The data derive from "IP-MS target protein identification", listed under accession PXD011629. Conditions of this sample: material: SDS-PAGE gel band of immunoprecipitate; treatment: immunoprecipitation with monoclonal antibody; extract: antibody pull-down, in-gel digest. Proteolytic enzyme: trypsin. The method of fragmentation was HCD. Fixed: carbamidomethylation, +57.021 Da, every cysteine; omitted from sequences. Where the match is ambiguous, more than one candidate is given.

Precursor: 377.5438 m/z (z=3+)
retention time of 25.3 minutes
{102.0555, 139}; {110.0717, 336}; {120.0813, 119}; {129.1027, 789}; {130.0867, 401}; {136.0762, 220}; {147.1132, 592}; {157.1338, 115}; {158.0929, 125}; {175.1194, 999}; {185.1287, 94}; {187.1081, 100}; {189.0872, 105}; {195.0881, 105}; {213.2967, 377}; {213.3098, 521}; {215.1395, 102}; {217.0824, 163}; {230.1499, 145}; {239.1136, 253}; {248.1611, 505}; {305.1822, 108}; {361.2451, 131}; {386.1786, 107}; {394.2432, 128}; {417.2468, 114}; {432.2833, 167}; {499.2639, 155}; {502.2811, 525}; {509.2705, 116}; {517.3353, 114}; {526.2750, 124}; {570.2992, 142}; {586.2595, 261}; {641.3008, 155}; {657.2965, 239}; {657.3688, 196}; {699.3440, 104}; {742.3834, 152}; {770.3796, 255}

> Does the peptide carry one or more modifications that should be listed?
No reportable modification.

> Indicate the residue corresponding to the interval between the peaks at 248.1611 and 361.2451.
Observed difference: 113.0840. Matching residue: leucine or isoleucine (L/I). Residue mass: 113.0841.

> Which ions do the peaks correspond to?
m/z 147.1132: y1+
m/z 248.1611: y2+
m/z 361.2451: y3+
m/z 432.2833: y4+
m/z 509.2705: y9++
m/z 499.2639: b4+
m/z 570.2992: b5+
m/z 699.3440: b6+
m/z 770.3796: b7+
m/z 129.1027: y1-H2O+
m/z 130.0867: y1-NH3+
m/z 230.1499: y2-H2O+
m/z 742.3834: a7+
m/z 386.1786: int. NRD
m/z 102.0555: immonium E

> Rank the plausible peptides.
1. LNRDAEALTK: 99%

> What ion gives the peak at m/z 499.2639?
m/z 499.2639 corresponds to b4+, i.e. the first 4 residues (LNRD), charge 1+.